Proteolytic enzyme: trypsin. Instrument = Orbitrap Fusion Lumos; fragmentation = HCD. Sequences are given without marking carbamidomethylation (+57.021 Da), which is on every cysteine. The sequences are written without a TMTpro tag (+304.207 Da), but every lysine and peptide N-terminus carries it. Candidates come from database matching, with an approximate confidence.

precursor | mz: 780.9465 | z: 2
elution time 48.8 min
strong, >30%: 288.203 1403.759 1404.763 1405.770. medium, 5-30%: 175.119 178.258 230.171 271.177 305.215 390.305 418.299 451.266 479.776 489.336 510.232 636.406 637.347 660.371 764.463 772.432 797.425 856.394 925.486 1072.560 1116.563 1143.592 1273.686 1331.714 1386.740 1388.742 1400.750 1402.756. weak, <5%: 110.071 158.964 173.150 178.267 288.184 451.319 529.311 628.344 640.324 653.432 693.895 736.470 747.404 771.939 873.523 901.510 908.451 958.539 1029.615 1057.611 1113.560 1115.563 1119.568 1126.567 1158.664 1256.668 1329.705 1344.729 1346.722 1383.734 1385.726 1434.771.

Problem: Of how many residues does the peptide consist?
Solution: 11 residues long.

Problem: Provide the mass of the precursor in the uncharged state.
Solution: The value is 1559.878 Da, the product of (m/z − 1.00728) and 2.

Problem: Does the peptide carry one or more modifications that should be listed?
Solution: No, nothing to report.

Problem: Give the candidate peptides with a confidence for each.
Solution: IAFQHGVTDLR - secure, 99%

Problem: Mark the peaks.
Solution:
- y2, 288.203
- b1, 418.299
- y10, 1143.592
- b9, 1273.686
- b4, 764.463
- y1, 175.119
- tag ion, 305.215
- b2, 489.336
- b6^2, 479.776
- b9^2, 637.347
- a1, 390.305
- y9, 1072.560
- y7, 797.425
- y6, 660.371
- b3, 636.406
- prec-17^2, 772.432
- y8, 925.486
- y2-17, 271.177
- b5^2, 451.266
- a4, 736.470
- b6, 958.539
- b9-17, 1256.668
- imm H, 110.071
- a7, 1029.615
- b9-18^2, 628.344
- b7, 1057.611
- b7^2, 529.311
- prec-18^2, 771.939
- b8, 1158.664
- y10-17, 1126.567
- b10^2, 693.895

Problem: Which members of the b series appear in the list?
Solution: b1, b2, b3, b4, b5, b6, b7, b8, b9 and b10.

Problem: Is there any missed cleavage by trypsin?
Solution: Count: 0.